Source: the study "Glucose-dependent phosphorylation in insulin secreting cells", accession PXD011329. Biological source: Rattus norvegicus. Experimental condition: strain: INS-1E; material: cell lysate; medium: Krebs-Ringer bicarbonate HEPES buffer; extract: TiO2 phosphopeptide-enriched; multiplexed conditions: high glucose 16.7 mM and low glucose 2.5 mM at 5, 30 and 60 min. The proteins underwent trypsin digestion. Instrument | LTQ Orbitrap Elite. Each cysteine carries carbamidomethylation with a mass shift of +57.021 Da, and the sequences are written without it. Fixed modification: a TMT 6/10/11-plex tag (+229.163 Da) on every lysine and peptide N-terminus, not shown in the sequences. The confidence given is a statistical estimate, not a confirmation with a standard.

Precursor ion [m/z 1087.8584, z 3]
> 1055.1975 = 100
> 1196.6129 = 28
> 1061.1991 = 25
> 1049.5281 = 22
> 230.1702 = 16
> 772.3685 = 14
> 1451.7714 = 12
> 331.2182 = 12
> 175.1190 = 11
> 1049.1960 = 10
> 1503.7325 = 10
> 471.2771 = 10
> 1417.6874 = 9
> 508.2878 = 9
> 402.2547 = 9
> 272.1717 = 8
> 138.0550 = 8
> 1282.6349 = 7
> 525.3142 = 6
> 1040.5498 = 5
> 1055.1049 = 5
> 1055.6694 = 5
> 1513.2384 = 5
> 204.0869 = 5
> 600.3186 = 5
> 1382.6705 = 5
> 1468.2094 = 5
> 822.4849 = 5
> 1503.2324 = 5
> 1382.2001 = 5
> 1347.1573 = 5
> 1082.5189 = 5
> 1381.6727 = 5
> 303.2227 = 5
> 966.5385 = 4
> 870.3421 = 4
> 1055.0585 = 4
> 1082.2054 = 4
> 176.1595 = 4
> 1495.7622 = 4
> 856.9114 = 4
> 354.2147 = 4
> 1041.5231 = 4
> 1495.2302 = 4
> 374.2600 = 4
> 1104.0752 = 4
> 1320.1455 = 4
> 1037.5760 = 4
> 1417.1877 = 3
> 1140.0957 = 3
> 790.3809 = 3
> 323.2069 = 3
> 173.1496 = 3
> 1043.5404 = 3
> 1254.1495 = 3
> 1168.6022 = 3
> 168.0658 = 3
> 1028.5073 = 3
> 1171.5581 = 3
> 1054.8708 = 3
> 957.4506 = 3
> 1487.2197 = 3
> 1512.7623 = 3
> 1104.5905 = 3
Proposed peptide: TAS[+79.9663]EGDGGAAGGAGTAGGRPMSVAGSPLSPGPVR
Conf.: very likely, 90%
Formula: C128[13C]4H219N41[15N]O50PS
Mass error: +2.6 ppm
Bond coverage: 12 of 33
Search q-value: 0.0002
Neutral mass: 3260.553 Da
Order not fixed by the main ion series: G5-D6, G7-A9, A10-R19, P20-V23, G25-S26, P27-S29, P30-V33
Explained peaks:
* 175.12 = y1
* 230.17 = tag ion
* 303.22 = a1
* 331.22 = b1
* 354.21 = y3-NH3
* 374.26 = a2
* 402.25 = b2
* 471.28 = b3-H3PO4
* 508.29 = y5-NH3
* 525.31 = y5
* 600.32 = b4-H3PO4
* 772.37 = b6-H3PO4
* 822.48 = y8
* 856.91 = b19-H3PO4(2+)
* 870.34 = b6
* 957.45 = b9-H3PO4
* 966.54 = y10
* 1037.58 = y11
* 1055.20 = precursor-H3PO4(3+)
* 1104.08 = y25(2+)
* 1171.56 = b26-H3PO4(2+)
* 1196.61 = y28(2+)
* 1282.63 = y30(2+)
* 1320.15 = b29-H3PO4(2+)
* 1347.16 = y31(2+)
* 1381.67 = y32-H3PO4(2+)
* 1417.19 = y33-H3PO4(2+)
* 1417.69 = y33-H3PO4(2+) iso1
* 1451.77 = y15
* 1495.23 = b33-H3PO4(2+)